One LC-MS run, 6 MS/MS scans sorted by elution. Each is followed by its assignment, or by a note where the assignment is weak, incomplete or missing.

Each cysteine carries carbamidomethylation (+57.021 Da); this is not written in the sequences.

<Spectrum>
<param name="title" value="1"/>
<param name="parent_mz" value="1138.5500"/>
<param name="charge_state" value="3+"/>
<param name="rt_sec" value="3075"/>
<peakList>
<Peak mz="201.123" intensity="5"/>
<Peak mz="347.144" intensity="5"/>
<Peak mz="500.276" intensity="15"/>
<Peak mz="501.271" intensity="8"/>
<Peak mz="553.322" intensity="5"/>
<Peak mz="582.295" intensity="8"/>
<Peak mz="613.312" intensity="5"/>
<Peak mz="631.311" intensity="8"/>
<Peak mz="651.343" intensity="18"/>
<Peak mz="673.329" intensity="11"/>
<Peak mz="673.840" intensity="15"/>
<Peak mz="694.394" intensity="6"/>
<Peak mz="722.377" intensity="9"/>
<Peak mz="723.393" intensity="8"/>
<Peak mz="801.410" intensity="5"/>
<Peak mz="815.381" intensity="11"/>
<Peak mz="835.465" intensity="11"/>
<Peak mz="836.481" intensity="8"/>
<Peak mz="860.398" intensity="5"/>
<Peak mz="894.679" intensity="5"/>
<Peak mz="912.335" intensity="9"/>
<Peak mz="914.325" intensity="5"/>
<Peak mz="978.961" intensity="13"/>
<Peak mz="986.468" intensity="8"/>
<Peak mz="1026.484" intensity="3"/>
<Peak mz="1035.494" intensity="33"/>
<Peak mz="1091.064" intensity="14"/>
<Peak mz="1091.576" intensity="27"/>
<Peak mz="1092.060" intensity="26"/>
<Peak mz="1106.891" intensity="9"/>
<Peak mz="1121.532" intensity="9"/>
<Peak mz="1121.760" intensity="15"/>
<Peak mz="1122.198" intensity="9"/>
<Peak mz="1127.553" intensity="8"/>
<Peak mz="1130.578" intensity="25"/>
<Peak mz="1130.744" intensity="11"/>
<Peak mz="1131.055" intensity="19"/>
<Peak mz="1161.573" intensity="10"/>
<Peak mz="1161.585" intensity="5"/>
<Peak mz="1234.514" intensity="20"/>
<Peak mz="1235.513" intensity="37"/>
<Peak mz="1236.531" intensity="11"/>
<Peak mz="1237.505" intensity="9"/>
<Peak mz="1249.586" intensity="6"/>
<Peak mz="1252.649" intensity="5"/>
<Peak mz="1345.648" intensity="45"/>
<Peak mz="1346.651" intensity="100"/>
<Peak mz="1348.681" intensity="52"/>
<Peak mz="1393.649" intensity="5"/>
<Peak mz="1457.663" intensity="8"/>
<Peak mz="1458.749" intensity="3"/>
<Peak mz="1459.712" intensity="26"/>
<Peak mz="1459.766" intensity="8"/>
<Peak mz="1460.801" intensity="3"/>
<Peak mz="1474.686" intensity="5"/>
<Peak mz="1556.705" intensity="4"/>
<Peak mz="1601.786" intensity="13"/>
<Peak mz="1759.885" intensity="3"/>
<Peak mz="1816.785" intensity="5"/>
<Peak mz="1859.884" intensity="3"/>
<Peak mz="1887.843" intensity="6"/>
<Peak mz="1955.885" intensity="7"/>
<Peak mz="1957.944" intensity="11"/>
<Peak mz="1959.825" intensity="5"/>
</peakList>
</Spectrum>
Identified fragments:
mz,ion
1345.65,y12
1234.51,b11
500.28,b5
673.33,y12²⁺
1161.57,y10
912.34,b8
1457.66,y27²⁺
631.31,b6
1955.89,b19
201.12,b2
613.31,b6-H2O
1458.75,y13
First choice: SLEAVMNS[Phospho]PPQPPTQGVAALPSPEELFNEVGK (very likely)
Measured neutral mass: 3412.628 Da
Residues the ladder does not order: S1-L2, E3-V5, N7-S8, P9-Q11, P12-A19, P21-S22, P23-K32

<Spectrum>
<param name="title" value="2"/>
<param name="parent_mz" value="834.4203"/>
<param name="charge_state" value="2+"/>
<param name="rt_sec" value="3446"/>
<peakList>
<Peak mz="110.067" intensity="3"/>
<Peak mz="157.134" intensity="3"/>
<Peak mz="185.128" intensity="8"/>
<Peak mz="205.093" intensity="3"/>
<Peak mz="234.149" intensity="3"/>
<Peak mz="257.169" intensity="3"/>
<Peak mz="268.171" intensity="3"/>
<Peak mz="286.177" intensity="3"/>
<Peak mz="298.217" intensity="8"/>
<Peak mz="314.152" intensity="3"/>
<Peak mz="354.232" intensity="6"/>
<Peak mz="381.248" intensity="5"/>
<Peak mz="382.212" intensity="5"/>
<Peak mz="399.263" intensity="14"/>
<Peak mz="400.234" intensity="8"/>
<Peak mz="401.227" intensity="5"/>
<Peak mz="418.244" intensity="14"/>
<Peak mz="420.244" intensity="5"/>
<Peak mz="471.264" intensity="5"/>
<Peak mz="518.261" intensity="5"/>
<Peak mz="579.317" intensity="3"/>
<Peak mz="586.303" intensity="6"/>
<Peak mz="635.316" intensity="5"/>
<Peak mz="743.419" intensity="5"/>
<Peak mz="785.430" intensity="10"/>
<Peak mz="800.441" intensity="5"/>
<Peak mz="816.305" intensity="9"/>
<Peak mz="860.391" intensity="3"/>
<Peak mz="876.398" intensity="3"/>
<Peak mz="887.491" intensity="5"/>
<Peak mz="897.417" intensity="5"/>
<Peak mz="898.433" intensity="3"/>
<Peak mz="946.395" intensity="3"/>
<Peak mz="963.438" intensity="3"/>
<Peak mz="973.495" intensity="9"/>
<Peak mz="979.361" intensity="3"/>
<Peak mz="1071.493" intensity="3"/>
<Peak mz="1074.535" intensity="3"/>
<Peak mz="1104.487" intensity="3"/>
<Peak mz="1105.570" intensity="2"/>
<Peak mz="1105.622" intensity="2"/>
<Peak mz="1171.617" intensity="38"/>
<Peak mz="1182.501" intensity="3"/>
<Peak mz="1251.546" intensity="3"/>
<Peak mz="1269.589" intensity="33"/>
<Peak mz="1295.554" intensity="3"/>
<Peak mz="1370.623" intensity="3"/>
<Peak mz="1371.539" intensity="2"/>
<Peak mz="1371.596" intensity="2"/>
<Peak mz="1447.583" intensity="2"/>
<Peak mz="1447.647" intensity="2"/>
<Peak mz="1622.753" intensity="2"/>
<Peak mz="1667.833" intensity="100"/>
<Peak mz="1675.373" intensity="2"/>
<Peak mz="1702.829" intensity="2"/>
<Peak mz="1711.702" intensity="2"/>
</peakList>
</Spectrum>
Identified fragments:
mz,ion
1667.83,prec
1171.62,y13-H3PO4
1269.59,y13
399.26,b4
785.43,prec-H3PO4²⁺
973.50,y11-H3PO4
185.13,b2
298.22,b3
586.30,y13-H3PO4²⁺
381.25,b4-H2O
471.26,y5-H3PO4
897.42,y9
157.13,a2
286.18,internal-ALT
1071.49,y11
1074.54,y12-H3PO4
1370.62,y14
First choice: LALTPTSSGASLGLS[Phospho]GR (very likely); or LALTPTSSGAS[Phospho]LGLSGR (long shot)
Positional isomers that this scan does not fully resolve.
Measured neutral mass: 1666.826 Da
Residues the ladder does not order: L1-A2, P5-T6, G9-R17

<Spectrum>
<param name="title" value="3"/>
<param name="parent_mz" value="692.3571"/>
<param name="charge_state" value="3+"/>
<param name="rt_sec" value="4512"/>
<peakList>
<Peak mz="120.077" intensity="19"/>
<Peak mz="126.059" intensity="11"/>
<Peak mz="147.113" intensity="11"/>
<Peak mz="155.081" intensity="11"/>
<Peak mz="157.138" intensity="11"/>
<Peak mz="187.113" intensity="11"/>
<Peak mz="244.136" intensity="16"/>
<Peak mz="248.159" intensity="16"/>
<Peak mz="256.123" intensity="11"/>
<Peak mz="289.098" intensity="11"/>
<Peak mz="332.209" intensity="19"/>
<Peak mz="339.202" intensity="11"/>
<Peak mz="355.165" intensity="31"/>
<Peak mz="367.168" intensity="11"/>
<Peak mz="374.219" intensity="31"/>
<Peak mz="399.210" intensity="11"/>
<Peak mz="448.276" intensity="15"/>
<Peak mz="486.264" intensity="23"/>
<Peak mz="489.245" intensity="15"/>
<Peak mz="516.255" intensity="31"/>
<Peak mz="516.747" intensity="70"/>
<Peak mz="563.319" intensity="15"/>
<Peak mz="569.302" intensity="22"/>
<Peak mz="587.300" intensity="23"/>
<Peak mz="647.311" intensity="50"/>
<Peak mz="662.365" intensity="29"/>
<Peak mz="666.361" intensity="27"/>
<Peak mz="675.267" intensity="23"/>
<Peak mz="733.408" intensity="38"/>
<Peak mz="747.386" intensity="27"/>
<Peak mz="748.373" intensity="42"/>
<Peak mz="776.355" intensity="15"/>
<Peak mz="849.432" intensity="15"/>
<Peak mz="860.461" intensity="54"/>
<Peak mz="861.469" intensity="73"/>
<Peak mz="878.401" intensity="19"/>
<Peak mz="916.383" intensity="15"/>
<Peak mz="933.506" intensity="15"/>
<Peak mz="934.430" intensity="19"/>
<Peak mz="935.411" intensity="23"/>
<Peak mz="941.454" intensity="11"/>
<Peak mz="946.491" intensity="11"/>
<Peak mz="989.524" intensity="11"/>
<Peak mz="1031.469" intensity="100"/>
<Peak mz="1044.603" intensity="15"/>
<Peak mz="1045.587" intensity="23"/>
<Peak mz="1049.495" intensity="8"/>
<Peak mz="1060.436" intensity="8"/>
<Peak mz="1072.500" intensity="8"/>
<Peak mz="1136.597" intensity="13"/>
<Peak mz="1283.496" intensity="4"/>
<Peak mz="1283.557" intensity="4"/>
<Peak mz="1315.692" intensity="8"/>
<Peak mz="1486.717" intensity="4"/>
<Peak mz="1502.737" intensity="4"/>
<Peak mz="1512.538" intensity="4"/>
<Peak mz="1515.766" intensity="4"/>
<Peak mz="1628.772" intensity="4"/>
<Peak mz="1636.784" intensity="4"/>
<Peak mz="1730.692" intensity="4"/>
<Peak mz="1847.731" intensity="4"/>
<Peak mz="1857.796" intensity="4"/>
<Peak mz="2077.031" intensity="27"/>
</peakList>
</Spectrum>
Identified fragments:
mz,ion
1031.47,y10
647.31,y6
374.22,y3
516.26,y10²⁺
934.43,y9
489.25,y4
776.36,y7
1044.60,b11
1502.74,y15
1515.77,b16
First choice: LAPPPPPFGGLPGTESADQAR (very likely)
Measured neutral mass: 2074.049 Da
Residues the ladder does not order: L1-P6, P7-L11, G13-T14, Q19-R21

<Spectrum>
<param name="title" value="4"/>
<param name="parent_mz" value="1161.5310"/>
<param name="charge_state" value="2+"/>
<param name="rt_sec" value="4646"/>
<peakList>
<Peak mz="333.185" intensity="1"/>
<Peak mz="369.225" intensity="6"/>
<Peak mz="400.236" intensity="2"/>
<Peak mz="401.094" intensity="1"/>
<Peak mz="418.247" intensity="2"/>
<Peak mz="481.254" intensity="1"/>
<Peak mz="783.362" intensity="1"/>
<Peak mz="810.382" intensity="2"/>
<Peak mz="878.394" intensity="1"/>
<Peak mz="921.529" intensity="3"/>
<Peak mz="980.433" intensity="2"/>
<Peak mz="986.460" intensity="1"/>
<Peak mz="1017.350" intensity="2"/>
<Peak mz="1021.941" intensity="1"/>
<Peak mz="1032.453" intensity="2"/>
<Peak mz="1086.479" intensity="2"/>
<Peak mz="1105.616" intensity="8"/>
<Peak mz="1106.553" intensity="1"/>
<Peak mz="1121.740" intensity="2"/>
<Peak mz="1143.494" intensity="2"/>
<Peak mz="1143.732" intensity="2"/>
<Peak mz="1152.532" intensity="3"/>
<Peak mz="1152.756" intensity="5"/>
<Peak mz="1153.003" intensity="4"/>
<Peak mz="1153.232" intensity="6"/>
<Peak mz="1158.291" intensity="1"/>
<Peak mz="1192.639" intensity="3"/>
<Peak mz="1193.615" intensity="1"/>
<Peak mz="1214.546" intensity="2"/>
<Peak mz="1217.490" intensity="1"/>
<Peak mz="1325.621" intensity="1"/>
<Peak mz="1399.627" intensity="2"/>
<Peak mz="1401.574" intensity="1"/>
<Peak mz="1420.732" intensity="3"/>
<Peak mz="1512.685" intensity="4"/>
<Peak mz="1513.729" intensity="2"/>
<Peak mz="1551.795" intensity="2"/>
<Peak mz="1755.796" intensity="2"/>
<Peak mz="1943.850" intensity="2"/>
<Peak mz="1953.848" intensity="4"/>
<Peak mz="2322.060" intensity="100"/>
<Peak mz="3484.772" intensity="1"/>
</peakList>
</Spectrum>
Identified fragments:
mz,ion
1105.62,y11
369.23,y3
1953.85,b20
1153.00,prec-NH3²⁺
1192.64,y12
1152.53,prec-H2O²⁺
921.53,y9
1420.73,y14
1551.80,y15
1032.45,b11-H3PO4
1017.35,b10
1217.49,b12
1401.57,b14
First choice: S[Phospho]SSSASALMDLSPSPPTSAVPPR (toss-up); or SSSSAS[Phospho]ALMDLSPSPPTSAVPPR (long shot); or SSSS[Phospho]ASALMDLSPSPPTSAVPPR (long shot); or SSS[Phospho]SASALMDLSPSPPTSAVPPR (long shot)
Positional isomers that this scan does not fully resolve.
Measured neutral mass: 2321.047 Da

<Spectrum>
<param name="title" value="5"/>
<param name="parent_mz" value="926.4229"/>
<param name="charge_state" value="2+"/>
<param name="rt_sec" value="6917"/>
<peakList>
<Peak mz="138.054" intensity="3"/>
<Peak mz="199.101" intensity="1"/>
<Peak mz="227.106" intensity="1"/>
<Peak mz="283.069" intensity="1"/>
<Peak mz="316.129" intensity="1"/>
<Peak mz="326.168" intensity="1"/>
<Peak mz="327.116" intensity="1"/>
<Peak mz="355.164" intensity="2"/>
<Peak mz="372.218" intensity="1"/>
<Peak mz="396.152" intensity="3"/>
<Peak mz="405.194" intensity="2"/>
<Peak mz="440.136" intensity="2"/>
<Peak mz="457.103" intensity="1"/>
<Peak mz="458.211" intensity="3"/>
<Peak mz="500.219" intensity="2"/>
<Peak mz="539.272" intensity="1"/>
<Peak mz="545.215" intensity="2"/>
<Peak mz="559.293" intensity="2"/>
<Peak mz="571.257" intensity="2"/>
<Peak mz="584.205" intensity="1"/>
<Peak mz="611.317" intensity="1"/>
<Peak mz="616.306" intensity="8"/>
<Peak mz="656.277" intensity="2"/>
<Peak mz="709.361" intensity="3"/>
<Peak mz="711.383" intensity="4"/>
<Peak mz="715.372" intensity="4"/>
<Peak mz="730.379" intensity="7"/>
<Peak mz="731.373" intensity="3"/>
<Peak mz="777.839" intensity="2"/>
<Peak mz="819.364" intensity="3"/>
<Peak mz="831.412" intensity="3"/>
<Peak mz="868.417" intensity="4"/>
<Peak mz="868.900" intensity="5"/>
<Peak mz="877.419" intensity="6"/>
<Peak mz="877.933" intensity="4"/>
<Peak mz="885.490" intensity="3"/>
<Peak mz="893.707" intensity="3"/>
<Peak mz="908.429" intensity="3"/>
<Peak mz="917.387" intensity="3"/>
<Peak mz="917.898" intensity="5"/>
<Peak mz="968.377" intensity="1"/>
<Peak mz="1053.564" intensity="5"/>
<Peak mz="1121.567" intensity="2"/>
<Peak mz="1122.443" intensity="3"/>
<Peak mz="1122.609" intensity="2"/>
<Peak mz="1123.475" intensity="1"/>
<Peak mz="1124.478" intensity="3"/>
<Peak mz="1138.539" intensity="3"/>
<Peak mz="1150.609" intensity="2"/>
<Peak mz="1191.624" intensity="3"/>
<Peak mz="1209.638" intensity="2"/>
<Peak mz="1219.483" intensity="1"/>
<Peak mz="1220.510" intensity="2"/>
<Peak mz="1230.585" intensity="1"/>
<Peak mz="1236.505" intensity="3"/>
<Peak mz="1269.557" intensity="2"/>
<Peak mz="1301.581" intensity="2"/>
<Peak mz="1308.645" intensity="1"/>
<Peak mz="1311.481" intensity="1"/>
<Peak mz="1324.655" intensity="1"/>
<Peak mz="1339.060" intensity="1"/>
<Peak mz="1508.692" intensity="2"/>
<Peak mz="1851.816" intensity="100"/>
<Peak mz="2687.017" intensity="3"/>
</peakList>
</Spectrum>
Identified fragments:
mz,ion
1851.82,prec
616.31,y6
877.42,prec-H3PO4²⁺
917.90,prec-NH3²⁺
1053.56,y11
715.37,y7
1138.54,b13-H3PO4
1236.51,b13
545.22,b6
559.29,y5
1219.48,b13-NH3
First choice: GASQSNSS[Phospho]PAGLVGGNNVR (toss-up); or GASQSNS[Phospho]SPAGLVGGNNVR (long shot); or GASQS[Phospho]NSSPAGLVGGNNVR (long shot)
Positional isomers that this scan does not fully resolve.
Measured neutral mass: 1850.831 Da

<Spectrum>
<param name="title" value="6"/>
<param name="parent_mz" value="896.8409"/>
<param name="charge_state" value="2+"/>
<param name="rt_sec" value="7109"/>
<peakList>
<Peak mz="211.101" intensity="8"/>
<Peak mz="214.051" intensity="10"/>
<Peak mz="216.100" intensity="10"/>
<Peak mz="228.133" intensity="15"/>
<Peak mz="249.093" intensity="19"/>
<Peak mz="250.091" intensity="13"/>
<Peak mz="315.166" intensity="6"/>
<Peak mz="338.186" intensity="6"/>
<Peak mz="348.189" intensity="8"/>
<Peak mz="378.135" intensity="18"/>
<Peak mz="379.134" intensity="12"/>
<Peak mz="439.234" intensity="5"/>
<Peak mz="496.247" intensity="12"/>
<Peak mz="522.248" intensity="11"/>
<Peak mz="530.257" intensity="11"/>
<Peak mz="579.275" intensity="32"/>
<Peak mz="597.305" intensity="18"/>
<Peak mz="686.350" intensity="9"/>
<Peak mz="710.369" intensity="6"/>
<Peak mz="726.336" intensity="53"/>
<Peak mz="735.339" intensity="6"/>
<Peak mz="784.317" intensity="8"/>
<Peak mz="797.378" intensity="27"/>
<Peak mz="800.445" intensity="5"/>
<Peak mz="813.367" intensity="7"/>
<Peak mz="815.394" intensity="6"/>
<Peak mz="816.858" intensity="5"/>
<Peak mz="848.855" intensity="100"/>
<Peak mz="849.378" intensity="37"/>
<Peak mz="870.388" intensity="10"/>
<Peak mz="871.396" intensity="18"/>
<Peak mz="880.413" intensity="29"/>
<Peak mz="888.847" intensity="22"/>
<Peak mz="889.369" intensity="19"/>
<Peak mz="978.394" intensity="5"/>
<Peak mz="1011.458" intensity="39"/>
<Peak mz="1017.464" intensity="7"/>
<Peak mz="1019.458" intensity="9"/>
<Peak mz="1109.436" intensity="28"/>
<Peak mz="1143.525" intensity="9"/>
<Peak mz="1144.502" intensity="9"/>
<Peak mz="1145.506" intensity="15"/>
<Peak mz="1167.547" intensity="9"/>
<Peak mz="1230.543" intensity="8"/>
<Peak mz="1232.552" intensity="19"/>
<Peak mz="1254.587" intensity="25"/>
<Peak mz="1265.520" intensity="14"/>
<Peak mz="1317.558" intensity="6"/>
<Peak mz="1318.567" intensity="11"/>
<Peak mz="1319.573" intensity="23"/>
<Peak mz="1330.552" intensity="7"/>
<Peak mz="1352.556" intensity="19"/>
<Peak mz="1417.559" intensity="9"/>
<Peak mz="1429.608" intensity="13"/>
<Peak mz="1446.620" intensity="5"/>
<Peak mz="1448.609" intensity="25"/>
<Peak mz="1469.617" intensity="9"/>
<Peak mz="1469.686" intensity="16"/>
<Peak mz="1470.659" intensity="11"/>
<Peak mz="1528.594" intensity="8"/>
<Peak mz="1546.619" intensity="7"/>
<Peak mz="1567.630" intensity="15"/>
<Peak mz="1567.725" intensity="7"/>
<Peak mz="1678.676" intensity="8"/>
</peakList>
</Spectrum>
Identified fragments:
mz,ion
726.34,y8
579.28,y7
249.09,b2
378.14,b3
522.25,y6
870.39,y10
1143.53,y13-H3PO4
348.19,y4
1230.54,y14-H3PO4
813.37,y9
1017.46,y11
1317.56,y15-H3PO4
1446.62,y16-H3PO4
First choice: TM[Oxidation]ESSGS[Phospho]FGSFGSSGGSK (likely); or TM[Oxidation]ESS[Phospho]GSFGSFGSSGGSK (long shot); or TM[Oxidation]ES[Phospho]SGSFGSFGSSGGSK (long shot)
Positional isomers that this scan does not fully resolve.
Measured neutral mass: 1791.667 Da

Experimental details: The study looks for phosphoproteins that act downstream of SnRK2 protein kinases in abscisic acid (ABA) signalling in the moss Physcomitrella patens. Phosphoproteomes of a SnRK2 quadruple knockout mutant were measured by label-free LC-MS/MS, presumably alongside wild type. The protease here was trypsin. Analysis was carried out on TripleTOF 5600.